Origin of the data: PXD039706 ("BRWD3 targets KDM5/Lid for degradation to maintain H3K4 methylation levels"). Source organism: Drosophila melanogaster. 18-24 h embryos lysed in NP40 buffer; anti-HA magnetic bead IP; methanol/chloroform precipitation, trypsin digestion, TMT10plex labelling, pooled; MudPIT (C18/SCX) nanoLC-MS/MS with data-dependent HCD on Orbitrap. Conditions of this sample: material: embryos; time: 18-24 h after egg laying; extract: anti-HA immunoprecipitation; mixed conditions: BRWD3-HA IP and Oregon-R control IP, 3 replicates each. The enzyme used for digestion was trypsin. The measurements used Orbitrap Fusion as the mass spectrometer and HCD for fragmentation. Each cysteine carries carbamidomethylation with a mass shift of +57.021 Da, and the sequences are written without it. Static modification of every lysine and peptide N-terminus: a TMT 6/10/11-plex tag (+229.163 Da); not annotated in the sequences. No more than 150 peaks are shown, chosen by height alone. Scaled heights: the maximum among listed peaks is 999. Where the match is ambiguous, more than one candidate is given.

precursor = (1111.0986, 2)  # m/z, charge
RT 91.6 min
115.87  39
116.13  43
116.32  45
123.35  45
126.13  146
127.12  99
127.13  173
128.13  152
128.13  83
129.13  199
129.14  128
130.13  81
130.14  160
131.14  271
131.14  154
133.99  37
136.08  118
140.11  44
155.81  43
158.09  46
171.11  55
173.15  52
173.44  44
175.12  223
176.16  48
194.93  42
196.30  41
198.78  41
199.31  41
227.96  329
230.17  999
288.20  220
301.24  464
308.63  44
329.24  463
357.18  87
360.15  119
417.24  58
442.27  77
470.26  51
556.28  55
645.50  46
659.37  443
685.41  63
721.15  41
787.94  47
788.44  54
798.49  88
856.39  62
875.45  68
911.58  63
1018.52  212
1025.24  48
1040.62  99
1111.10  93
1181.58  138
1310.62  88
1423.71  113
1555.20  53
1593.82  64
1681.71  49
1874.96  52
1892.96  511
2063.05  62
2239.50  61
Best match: VPTTGIIEYPFDLEEIR
Probability correct: 99%
Chemical formula: C100[13C]4H162N21[15N]O31; Calculated mass: 2220.1881 Da; Explained intensity: 79%; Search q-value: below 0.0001; From protein: Isoform A of G protein alpha q subunit (Galphaq, P23625-2); Residues: 178-194; Protein's organism: Drosophila melanogaster; Precursor neutral mass: 2220.183 Da
Matched peaks: {"126.13": "reporter ion", "127.12": "reporter ion", "127.13": "reporter ion", "128.13": "reporter ion", "128.13": "reporter ion", "129.13": "reporter ion", "129.14": "reporter ion", "130.13": "reporter ion", "130.14": "reporter ion", "131.14": "reporter ion", "131.14": "reporter ion", "136.08": "imm(Y)", "158.09": "y(1)-NH3", "171.11": "internal-GI", "175.12": "y(1)", "230.17": "intact tag", "288.20": "y(2)", "301.24": "a(1)", "329.24": "b(1)", "357.18": "internal-PTTG", "360.15": "internal-PFD", "417.24": "y(3)", "470.26": "internal-PTTGI", "659.37": "y(5)", "685.41": "b(5)", "798.49": "b(6)", "911.58": "b(7)", "1018.52": "y(8)", "1040.62": "b(8)", "1111.10": "prec++", "1181.58": "y(9)", "1310.62": "y(10)", "1423.71": "y(11)", "1593.82": "y(13)", "1874.96": "y(16)-H2O", "1892.96": "y(16)"}